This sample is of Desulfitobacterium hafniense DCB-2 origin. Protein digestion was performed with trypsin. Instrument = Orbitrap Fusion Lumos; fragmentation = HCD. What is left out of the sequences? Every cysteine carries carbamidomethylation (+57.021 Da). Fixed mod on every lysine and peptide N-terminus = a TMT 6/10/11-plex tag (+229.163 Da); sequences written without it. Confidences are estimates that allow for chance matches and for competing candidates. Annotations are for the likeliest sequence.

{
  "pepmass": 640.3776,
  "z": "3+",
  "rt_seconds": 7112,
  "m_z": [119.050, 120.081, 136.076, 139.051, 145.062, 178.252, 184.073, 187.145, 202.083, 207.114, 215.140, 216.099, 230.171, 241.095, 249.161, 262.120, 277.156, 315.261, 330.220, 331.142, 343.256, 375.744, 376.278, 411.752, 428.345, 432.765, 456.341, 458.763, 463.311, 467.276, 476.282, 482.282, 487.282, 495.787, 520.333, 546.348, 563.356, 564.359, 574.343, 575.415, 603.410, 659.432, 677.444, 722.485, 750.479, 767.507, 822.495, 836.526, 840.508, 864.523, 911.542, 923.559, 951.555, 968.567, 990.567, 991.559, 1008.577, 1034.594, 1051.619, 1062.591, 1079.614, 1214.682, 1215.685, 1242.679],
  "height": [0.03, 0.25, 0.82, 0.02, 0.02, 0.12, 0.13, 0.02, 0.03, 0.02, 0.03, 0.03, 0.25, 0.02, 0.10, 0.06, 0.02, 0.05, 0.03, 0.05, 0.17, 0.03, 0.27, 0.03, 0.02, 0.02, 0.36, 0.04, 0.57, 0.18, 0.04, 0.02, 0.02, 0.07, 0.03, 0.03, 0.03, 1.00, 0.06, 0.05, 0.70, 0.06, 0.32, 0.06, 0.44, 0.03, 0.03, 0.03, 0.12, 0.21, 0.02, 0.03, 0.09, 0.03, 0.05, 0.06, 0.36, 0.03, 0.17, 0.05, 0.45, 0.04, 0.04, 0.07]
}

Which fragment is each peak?
m/z 376.278: y1
m/z 463.311: y2
m/z 564.359: y3
m/z 677.444: y4
m/z 840.508: y5
m/z 911.542: y6
m/z 968.567: y7
m/z 343.256: b1
m/z 456.341: b2
m/z 603.410: b3
m/z 750.479: b4
m/z 864.523: b5
m/z 951.555: b6
m/z 1008.577: b7
m/z 1079.614: b8
m/z 1242.679: b9
m/z 546.348: y3-H2O
m/z 659.432: y4-H2O
m/z 330.220: y4-H2O^2
m/z 822.495: y5-H2O
m/z 411.752: y5-H2O^2
m/z 990.567: b7-H2O
m/z 991.559: b7-NH3
m/z 1062.591: b8-NH3
m/z 315.261: a1
m/z 428.345: a2
m/z 575.415: a3
m/z 722.485: a4
m/z 836.526: a5
m/z 923.559: a6
m/z 1051.619: a8
m/z 1214.682: a9
m/z 145.062: internal SG
m/z 184.073: internal NS-H2O
m/z 187.145: internal LT-CO
m/z 202.083: internal NS
m/z 215.140: internal LT
m/z 216.099: internal SGA
m/z 249.161: internal YL-CO
m/z 262.120: internal FN
m/z 277.156: internal YL
m/z 120.081: immonium F
m/z 136.076: immonium Y
m/z 230.171: intact tag
m/z 1215.685: a9 13C

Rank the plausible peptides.
LLFFNSGAYLTSK - 0.99

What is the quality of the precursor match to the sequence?
Compared with the calculated m/z (640.3729), the error amounts to +7.3 ppm.